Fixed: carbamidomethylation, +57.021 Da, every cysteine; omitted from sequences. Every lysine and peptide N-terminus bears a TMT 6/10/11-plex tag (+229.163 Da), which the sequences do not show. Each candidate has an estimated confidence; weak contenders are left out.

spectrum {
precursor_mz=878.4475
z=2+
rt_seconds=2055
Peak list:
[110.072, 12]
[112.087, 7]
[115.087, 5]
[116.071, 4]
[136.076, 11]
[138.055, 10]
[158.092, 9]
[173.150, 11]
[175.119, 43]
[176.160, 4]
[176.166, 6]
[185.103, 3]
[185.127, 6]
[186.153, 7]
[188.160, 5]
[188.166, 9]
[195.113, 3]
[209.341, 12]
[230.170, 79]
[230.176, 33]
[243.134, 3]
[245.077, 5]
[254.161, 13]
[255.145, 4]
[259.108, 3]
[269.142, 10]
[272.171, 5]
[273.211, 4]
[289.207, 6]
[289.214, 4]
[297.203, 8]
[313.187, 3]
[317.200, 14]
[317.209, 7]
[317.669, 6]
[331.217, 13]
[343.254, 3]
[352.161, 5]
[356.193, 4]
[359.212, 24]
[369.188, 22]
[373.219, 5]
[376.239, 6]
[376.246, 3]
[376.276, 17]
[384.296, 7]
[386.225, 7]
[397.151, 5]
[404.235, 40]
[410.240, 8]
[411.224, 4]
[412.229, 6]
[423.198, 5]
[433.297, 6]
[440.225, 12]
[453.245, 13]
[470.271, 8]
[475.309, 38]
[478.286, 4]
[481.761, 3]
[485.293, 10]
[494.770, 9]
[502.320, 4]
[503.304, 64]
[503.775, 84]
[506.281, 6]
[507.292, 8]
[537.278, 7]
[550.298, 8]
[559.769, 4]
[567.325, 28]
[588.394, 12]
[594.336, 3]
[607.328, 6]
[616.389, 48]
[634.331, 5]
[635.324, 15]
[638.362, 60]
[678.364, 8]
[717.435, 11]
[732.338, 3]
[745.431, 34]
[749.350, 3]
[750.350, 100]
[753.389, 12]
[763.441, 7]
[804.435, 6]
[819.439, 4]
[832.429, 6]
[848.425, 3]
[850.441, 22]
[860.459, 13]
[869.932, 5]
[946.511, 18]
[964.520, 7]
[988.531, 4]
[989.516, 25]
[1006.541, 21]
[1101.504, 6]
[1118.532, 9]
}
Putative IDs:
* EFEDPRDAPPPTR [almost certain]
Modifications: only the fixed ones; Molecular formula: C74[13C]4H119N20[15N]O25; Mass error: +0.8 ppm; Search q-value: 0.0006; Neutral mass: 1754.880 Da
What each peak is: 112.087 (R-NH3 immonium); 158.092 (y1-NH3); 175.119 (y1); 230.170 (whole tag); 331.217 (a1); 356.193 (y3-NH3); 359.212 (b1); 369.188 (int. DPR); 373.219 (y3); 440.225 (int. PRDA); 453.245 (y4-NH3); 470.271 (y4); 478.286 (a2); 494.770 (y9-H2O^2); 503.775 (y9^2); 506.281 (b2); 537.278 (int. PRDAP); 550.298 (y5-NH3); 559.769 (b7^2); 567.325 (y5); 607.328 (a3); 634.331 (int. PRDAPP); 635.324 (b3); 638.362 (y6); 732.338 (b4-H2O); 750.350 (b4); 753.389 (y7); 869.932 (precursor-NH3^2); 988.531 (y9-H2O); 989.516 (y9-NH3); 1006.541 (y9); 1101.504 (b7-NH3); 1118.532 (b7)

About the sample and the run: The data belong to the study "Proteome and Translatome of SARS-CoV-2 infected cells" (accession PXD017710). Sample from Homo sapiens. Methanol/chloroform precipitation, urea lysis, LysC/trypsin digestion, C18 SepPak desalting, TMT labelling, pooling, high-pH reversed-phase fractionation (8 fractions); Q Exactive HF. Sample details: run type: fraction series; material: cells; fraction: 1. Protease used: trypsin. Note that the data were acquired on Q Exactive HF with HCD fragmentation.